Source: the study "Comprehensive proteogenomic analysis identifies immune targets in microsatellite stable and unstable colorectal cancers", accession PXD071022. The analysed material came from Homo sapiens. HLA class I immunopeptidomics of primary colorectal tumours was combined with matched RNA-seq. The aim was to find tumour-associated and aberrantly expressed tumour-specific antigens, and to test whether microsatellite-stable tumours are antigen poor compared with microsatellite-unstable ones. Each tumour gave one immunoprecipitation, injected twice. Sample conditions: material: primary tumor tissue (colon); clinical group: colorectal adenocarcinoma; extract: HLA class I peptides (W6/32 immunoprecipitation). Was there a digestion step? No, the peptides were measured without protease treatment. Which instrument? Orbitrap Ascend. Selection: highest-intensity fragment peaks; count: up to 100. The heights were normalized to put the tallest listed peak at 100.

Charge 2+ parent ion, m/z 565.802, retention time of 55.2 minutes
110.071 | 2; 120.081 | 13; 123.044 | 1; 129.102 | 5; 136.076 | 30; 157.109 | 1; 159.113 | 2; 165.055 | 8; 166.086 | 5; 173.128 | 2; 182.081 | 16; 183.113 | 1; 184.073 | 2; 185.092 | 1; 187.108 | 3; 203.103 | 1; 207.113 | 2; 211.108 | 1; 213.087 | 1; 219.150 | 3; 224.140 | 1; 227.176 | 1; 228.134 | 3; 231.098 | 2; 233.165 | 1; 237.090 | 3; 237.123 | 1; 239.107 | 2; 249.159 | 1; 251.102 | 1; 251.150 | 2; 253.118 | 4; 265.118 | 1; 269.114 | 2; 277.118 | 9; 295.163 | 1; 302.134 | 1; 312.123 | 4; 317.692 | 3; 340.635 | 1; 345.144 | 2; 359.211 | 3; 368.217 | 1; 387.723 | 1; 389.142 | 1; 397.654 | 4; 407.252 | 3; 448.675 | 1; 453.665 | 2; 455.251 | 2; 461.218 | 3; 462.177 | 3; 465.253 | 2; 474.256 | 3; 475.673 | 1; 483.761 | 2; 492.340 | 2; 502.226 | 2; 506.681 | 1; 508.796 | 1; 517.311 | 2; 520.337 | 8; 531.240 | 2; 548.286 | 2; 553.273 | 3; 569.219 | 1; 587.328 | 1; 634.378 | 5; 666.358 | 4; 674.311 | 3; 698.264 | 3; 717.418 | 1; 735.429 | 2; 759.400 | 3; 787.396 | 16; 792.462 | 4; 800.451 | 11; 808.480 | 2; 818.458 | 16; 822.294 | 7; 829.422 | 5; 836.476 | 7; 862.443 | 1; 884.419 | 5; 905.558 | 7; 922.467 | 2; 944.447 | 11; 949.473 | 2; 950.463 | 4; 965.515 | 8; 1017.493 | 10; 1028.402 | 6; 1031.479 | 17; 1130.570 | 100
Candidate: RHILNTTEF [0.99]
Modifications: none | Elemental formula: C50H79N15O15 | Bond coverage: 6 of 8 | Source protein: WD repeat-containing protein WRAP73 (WRAP73, Q9P2S5) | Species: Homo sapiens | Neutral mass: 1129.589 Da | Order not shown by the fragments: R1-I3
Ion assignments: [(110.07, "imm H"), (120.08, "imm F"), (166.09, "y1"), (277.12, "y2-H2O"), (317.69, "b5++"), (359.21, "b6-H2O++"), (368.22, "b6++"), (407.25, "b3"), (474.26, "b8-H2O++"), (492.34, "a4"), (520.34, "b4"), (634.38, "b5"), (717.42, "b6-H2O"), (735.43, "b6"), (808.48, "a7"), (818.46, "b7-H2O"), (836.48, "b7"), (965.52, "b8")]
Looks chimeric with: VSDYLRQSY (2+, m/z 565.78): y1 182.08, b2 187.11, y2 269.11, b3 302.13, y4 553.27, y5 666.36, y6 829.42, b7 862.44, y7 944.45, b8 949.47, y8 1031.48